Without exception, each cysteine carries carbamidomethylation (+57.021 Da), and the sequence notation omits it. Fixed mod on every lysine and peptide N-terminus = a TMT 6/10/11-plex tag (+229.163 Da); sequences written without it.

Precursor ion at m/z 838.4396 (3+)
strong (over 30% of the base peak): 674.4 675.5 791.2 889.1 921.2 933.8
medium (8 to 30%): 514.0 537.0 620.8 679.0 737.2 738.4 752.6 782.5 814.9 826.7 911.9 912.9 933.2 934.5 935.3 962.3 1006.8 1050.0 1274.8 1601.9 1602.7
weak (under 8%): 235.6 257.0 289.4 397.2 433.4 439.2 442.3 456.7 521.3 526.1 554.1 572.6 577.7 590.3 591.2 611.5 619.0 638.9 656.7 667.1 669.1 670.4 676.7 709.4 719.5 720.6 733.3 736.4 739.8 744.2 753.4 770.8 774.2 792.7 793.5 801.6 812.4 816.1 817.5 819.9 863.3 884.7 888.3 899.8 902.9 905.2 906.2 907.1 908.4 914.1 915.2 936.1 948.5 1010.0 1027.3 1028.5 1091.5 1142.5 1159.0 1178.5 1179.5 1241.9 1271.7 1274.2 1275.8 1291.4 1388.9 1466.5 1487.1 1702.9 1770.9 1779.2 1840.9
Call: SVSSFPVPQDNVDTHPGSGK - confident, 99%
PTMs: only the fixed ones
Elemental formula: C104[13C]8H175N27[15N]2O36
Calculated monoisotopic mass: 2512.2964 Da
Precursor mass error: +0.2 ppm
Explained intensity: 45%
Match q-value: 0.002
Protein match: Autophagy-related protein 16-1 (ATG16L1, Q676U5)
Position in protein: 287-306
Neutral mass: 2512.297 Da
Residues whose order the peaks leave open: S1-S4, P6-V7, P8-D10, N11-D13, P16-S18, G19-K20
Ions assigned: 433.4 = y2; 590.3 = b4; 620.8 = y10^2; 674.4 = y5; 675.5 = y5 isotope; 719.5 = b5-H2O; 737.2 = b5; 738.4 = b5 isotope; 791.2 = y13^2; 801.6 = b13^2; 889.1 = y15^2; 911.9 = b15-H2O^2 or b15-NH3^2; 933.8 = b7; 962.3 = y16^2; 1601.9 = b13; 1602.7 = b13 isotope; 1702.9 = b14

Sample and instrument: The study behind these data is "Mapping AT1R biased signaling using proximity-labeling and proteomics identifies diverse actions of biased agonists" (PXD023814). Organism of origin: Homo sapiens. Sample conditions: material: cells (streptavidin-enriched proximity-labeled proteins); genotype: doxycycline-inducible AT1R-APEX overexpression; extract: biotin-streptavidin enrichment; method: TMT multiplexed labeling, Orbitrap. The protein sample was treated with trypsin for digestion. Fragment ions were generated by CID. Low-resolution MS/MS; allow 0.5 m/z on fragment masses.